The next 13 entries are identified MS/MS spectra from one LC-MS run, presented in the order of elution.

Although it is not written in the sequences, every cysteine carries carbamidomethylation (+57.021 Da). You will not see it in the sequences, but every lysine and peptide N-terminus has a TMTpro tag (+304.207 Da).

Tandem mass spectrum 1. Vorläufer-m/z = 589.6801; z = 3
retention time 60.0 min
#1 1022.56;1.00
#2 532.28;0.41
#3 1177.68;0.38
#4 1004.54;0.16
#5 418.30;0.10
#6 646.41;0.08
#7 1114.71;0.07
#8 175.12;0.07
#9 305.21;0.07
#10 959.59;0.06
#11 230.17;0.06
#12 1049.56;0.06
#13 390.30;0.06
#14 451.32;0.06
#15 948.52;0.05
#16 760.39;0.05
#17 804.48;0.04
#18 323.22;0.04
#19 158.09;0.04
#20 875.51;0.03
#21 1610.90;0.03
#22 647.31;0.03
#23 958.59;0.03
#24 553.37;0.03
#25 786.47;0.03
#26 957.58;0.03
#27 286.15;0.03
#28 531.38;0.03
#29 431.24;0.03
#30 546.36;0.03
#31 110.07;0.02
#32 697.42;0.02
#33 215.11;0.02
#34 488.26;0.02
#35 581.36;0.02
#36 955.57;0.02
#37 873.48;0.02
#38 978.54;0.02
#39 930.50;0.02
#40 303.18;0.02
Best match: IQDSLSDKPR
Match confidence: probable, 90%
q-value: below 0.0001
Assigned peaks:
* 158.09 = y1-NH3
* 175.12 = y1
* 305.21 = tag ion
* 390.30 = a1
* 418.30 = b1
* 546.36 = b2
* 948.52 = b6

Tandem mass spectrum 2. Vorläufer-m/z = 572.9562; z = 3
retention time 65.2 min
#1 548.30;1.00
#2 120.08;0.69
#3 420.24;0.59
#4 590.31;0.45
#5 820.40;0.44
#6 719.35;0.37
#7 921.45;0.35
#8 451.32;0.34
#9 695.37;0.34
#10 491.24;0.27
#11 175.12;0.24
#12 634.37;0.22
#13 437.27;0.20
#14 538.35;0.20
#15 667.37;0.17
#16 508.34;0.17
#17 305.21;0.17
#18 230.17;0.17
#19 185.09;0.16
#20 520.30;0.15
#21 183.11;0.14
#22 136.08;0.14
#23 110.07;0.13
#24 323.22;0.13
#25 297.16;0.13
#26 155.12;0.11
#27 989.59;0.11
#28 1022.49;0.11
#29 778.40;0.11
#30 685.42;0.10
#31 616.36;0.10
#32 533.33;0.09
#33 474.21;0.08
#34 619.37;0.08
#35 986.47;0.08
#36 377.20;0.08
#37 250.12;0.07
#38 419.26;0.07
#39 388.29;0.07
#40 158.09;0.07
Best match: DQFTTTEVNMAR
Match confidence: secure, 99%
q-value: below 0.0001
Assigned peaks:
* 120.08 = immonium F
* 158.09 = y1-NH3
* 175.12 = y1
* 305.21 = tag ion
* 377.20 = y3
* 420.24 = b1
* 474.21 = y4-NH3
* 491.24 = y4
* 520.30 = a2
* 548.30 = b2
* 590.31 = y5
* 667.37 = a3
* 695.37 = b3
* 719.35 = y6
* 778.40 = b4-H2O
* 820.40 = y7
* 921.45 = y8
* 1022.49 = y9

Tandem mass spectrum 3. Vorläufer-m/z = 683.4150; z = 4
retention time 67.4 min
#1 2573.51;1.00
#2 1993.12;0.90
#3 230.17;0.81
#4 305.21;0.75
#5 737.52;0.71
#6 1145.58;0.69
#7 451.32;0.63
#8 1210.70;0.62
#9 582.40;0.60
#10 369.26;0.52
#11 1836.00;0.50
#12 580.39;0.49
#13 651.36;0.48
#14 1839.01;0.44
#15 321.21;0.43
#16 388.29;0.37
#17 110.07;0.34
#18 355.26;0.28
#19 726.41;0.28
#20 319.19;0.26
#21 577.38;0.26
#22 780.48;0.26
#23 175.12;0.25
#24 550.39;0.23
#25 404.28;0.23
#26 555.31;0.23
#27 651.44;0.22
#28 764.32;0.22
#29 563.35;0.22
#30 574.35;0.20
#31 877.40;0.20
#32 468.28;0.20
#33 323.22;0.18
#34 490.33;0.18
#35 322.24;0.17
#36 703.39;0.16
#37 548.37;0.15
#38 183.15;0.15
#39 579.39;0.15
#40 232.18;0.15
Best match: KPPTDEELKETVK
Match confidence: secure, 99%
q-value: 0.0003
Assigned peaks:
* 305.21 = tag ion
* 369.26 = b1²⁺
* 451.32 = y1
* 550.39 = y2
* 574.35 = b5²⁺
* 651.44 = y3
* 703.39 = b7²⁺
* 737.52 = b1
* 780.48 = y4

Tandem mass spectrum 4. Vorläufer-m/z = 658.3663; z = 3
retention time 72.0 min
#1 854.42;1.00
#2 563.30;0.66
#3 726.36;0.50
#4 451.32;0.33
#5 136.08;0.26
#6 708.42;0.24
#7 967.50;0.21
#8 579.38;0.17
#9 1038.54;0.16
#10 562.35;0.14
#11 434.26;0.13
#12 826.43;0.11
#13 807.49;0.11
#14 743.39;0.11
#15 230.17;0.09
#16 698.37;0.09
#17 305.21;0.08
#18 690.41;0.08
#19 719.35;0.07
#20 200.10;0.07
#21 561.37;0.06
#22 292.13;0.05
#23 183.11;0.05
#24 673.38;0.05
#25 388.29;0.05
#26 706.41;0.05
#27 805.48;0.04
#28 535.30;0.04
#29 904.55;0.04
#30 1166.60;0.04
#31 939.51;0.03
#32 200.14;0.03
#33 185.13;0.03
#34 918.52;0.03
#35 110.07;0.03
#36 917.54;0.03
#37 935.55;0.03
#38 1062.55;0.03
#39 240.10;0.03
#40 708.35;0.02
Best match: EEYQLAQVEQK
Match confidence: secure, 99%
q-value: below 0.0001
Assigned peaks:
* 136.08 = immonium Y
* 185.13 = internal LA
* 200.10 = internal AQ
* 292.13 = internal YQ
* 305.21 = tag ion
* 434.26 = b1
* 451.32 = y1
* 535.30 = a2
* 561.37 = y2-H2O
* 562.35 = y2-NH3
* 563.30 = b2
* 579.38 = y2
* 690.41 = y3-H2O
* 698.37 = a3
* 708.35 = b3-H2O
* 708.42 = y3
* 726.36 = b3
* 807.49 = y4
* 826.43 = a4
* 854.42 = b4
* 917.54 = y5-H2O
* 918.52 = y5-NH3
* 935.55 = y5
* 939.51 = a5
* 967.50 = b5
* 1038.54 = b6
* 1166.60 = b7

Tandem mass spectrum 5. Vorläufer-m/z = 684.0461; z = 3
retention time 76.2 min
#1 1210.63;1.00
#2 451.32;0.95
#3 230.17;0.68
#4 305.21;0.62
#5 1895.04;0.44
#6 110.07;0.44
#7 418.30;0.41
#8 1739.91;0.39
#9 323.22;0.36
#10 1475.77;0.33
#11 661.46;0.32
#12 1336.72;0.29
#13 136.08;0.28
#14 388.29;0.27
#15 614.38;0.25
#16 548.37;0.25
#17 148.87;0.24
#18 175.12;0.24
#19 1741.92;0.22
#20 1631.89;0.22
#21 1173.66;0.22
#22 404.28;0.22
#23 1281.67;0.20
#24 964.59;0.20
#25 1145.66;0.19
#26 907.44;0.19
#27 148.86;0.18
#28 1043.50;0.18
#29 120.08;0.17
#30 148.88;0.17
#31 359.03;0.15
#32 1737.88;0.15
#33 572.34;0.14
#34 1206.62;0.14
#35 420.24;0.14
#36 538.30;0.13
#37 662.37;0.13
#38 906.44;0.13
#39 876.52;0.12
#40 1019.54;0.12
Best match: DQEFYVPYRPK
Match confidence: probable, 90%
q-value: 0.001
Assigned peaks:
* 120.08 = immonium F
* 136.08 = immonium Y
* 305.21 = tag ion
* 420.24 = b1
* 451.32 = y1
* 548.37 = y2
* 964.59 = y5

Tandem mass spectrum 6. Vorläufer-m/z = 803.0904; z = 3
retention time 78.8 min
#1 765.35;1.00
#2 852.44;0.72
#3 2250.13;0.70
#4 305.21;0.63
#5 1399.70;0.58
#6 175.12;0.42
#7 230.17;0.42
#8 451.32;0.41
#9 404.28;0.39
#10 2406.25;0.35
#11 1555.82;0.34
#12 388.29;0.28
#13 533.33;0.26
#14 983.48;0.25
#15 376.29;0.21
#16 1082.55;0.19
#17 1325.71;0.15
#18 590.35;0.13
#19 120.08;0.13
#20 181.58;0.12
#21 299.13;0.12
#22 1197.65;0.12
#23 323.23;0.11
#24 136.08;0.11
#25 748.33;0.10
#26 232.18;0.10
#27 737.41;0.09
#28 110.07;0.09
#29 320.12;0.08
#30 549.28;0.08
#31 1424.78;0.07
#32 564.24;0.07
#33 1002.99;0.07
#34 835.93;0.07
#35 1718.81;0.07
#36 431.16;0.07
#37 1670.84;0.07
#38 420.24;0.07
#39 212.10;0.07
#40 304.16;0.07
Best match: VEGFDMVQKPSNYER
Match confidence: secure, 99%
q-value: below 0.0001
Assigned peaks:
* 120.08 = immonium F
* 136.08 = immonium Y
* 175.12 = y1
* 299.13 = internal PSN
* 304.16 = y2
* 305.21 = tag ion
* 320.12 = internal GFD
* 376.29 = a1
* 404.28 = b1
* 533.33 = b2
* 564.24 = y4-NH3
* 590.35 = b3
* 737.41 = b4
* 748.33 = y6-NH3
* 765.35 = y6
* 835.93 = y11²⁺
* 852.44 = b5
* 983.48 = b6
* 1082.55 = b7
* 1197.65 = y7
* 1325.71 = y8
* 1424.78 = y9
* 1555.82 = y10
* 1670.84 = y11

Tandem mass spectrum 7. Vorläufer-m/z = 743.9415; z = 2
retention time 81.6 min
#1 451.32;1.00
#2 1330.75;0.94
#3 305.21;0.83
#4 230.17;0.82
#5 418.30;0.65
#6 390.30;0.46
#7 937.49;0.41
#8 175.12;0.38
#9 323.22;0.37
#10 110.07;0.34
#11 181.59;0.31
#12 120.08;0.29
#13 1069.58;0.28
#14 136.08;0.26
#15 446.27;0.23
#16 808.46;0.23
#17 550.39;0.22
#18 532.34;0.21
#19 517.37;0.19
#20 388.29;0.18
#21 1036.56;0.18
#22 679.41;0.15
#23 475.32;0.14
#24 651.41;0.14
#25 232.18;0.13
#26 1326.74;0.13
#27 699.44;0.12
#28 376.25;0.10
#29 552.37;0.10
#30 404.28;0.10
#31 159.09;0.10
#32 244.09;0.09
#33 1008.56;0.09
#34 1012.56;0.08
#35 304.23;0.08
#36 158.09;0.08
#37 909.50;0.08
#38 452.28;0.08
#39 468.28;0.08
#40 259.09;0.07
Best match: IGGFEEVK
Match confidence: secure, 99%
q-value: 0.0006
Assigned peaks:
* 120.08 = immonium F
* 259.09 = internal EE
* 305.21 = tag ion
* 390.30 = a1
* 418.30 = b1
* 451.32 = y1
* 475.32 = b2
* 532.34 = b3
* 550.39 = y2
* 651.41 = a4
* 679.41 = b4
* 808.46 = b5
* 909.50 = a6
* 937.49 = b6
* 1008.56 = a7
* 1012.56 = y6
* 1036.56 = b7
* 1069.58 = y7

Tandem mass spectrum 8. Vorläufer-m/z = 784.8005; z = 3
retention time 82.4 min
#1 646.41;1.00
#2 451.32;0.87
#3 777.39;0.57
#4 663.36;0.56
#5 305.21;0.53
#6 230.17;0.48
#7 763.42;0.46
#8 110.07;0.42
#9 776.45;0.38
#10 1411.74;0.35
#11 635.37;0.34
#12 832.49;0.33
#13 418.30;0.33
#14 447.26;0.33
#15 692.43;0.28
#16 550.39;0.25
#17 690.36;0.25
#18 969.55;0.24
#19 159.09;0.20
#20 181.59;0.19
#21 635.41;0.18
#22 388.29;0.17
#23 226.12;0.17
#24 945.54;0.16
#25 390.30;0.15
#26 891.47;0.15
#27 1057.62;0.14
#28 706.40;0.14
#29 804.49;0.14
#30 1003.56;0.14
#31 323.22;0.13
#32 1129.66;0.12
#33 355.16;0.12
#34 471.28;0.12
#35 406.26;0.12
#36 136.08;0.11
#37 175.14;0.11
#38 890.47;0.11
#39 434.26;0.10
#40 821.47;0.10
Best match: ILDWHVANTDKK
Match confidence: probable, 90%
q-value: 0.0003
Assigned peaks:
* 110.07 = immonium H
* 159.09 = immonium W
* 305.21 = tag ion
* 390.30 = a1
* 418.30 = b1
* 451.32 = y1
* 646.41 = b3
* 692.43 = y7²⁺
* 763.42 = internal NTDK
* 804.49 = a4
* 832.49 = b4
* 969.55 = b5

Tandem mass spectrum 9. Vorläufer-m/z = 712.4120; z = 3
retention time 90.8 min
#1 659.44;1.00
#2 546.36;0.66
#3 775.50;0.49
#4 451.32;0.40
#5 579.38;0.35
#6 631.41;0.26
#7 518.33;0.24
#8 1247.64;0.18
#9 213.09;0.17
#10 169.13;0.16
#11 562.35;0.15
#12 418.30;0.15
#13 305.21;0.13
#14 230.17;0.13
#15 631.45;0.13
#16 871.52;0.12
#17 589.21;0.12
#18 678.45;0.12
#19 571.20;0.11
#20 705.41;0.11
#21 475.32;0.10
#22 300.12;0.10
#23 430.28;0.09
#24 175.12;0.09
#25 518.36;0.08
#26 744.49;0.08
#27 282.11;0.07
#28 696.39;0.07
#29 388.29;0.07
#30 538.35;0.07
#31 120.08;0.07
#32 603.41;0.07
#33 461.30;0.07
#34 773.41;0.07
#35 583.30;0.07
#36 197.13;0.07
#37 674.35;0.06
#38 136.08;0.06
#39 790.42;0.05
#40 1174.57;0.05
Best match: LGALPDSSSDLPVQK
Match confidence: secure, 99%
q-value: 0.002
Assigned peaks:
* 169.13 = internal PV-CO
* 197.13 = internal PV
* 213.09 = internal PD
* 282.11 = internal PDS-H2O
* 300.12 = internal PDS
* 305.21 = tag ion
* 418.30 = b1
* 451.32 = y1
* 475.32 = b2
* 518.36 = a3
* 546.36 = b3
* 562.35 = y2-NH3
* 579.38 = y2
* 589.21 = internal PDSSSD
* 631.45 = a4
* 659.44 = b4
* 678.45 = y3
* 775.50 = y4
* 871.52 = b6
* 1247.64 = b10

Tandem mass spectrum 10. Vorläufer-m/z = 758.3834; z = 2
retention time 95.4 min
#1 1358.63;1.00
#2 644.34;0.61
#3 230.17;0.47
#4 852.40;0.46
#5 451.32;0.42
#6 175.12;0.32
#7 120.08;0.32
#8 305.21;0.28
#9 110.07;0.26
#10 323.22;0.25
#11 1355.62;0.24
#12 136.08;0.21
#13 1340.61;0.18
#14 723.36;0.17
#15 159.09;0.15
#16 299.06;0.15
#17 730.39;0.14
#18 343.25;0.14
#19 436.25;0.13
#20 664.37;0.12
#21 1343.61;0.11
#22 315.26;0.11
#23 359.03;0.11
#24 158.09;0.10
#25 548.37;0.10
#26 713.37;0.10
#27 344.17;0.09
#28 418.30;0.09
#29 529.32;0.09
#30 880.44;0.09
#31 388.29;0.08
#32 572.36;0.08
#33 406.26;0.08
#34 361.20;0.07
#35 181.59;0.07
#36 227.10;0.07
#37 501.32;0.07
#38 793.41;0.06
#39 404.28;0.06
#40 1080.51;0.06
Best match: MLDESFQWR
Match confidence: secure, 99%
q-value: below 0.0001
Assigned peaks:
* 120.08 = immonium F
* 158.09 = y1-NH3
* 159.09 = immonium W
* 175.12 = y1
* 305.21 = tag ion
* 344.17 = y2-NH3
* 361.20 = y2
* 436.25 = b1
* 664.37 = b3
* 723.36 = y5
* 793.41 = b4
* 852.40 = y6
* 880.44 = b5
* 1080.51 = y8

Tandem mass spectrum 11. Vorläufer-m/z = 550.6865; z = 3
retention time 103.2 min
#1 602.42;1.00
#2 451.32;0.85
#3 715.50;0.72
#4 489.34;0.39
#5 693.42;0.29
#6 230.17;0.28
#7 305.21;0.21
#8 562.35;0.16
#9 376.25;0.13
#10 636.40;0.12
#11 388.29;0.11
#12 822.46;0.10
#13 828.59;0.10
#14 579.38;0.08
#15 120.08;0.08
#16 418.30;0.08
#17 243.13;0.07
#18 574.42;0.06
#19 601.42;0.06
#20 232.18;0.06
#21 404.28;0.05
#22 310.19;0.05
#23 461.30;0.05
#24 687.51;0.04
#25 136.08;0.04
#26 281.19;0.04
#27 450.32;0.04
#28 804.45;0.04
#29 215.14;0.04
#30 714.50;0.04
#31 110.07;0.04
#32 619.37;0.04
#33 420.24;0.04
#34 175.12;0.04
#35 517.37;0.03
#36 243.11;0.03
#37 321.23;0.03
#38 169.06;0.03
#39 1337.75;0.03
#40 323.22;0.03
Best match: ALLILEGGQK
Match confidence: secure, 99%
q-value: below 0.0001
Assigned peaks:
* 215.14 = internal LE-CO
* 243.11 = internal GGQ
* 243.13 = internal LE
* 305.21 = tag ion
* 310.19 = y3-NH3²⁺
* 376.25 = b1
* 451.32 = y1
* 489.34 = b2
* 562.35 = y2-NH3
* 574.42 = a3
* 579.38 = y2
* 602.42 = b3
* 619.37 = y3-NH3
* 636.40 = y3
* 687.51 = a4
* 693.42 = y4
* 715.50 = b4
* 804.45 = y5-H2O
* 822.46 = y5
* 828.59 = b5

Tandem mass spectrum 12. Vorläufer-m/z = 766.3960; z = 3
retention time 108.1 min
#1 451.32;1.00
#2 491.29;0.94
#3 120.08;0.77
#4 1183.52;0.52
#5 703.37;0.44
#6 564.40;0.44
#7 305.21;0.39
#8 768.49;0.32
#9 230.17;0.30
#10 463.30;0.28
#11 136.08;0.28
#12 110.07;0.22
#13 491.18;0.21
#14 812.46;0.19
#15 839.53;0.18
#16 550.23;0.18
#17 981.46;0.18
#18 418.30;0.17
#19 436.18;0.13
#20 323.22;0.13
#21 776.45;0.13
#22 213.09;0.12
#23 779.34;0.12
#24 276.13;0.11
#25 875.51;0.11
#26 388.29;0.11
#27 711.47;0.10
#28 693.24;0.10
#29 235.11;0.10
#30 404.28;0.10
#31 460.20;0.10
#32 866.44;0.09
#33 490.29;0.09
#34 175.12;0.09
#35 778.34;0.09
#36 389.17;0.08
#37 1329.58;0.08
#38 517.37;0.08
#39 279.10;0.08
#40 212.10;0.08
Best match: WPDYDSDFQAGFIK
Match confidence: secure, 99%
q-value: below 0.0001
Assigned peaks:
* 120.08 = immonium F
* 136.08 = immonium Y
* 213.09 = internal PD
* 276.13 = internal FQ
* 279.10 = internal DY
* 305.21 = tag ion
* 451.32 = y1
* 463.30 = a1
* 491.18 = internal PDYD
* 491.29 = b1
* 564.40 = y2
* 693.24 = internal PDYDSD
* 703.37 = b3
* 711.47 = y3
* 768.49 = y4
* 839.53 = y5
* 866.44 = b4
* 981.46 = b5
* 1183.52 = b7

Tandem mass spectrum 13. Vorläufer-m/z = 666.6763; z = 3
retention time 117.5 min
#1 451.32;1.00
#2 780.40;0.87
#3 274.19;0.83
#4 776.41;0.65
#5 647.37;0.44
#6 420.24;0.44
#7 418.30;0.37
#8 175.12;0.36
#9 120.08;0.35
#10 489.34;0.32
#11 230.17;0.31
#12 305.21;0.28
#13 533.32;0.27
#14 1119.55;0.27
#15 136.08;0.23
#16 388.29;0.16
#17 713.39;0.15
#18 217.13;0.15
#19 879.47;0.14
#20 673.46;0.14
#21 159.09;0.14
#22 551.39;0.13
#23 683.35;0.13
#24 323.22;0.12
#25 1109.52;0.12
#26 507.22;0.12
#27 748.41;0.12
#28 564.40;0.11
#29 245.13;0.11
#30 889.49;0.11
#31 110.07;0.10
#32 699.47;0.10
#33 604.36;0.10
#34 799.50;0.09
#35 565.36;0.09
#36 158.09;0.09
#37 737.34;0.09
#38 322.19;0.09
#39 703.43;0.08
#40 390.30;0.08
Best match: DLNELDDVPFFDVR
Match confidence: secure, 99%
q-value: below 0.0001
Assigned peaks:
* 120.08 = immonium F
* 158.09 = y1-NH3
* 175.12 = y1
* 217.13 = internal PF-CO
* 245.13 = internal PF
* 274.19 = y2
* 305.21 = tag ion
* 420.24 = b1
* 507.22 = internal PFFD
* 533.32 = b2
* 647.37 = b3
* 683.35 = y5
* 748.41 = a4
* 776.41 = b4
* 780.40 = y6
* 879.47 = y7
* 889.49 = b5
* 1109.52 = y9
* 1119.55 = b7

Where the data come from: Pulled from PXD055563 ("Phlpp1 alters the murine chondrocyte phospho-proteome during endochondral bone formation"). The sample was taken from Mus musculus. Conditions of this sample: material: chondrocytes; extract: total protein (unenriched); fraction: 06. The proteins were cleaved with trypsin. Spectra were acquired on Orbitrap Fusion Lumos.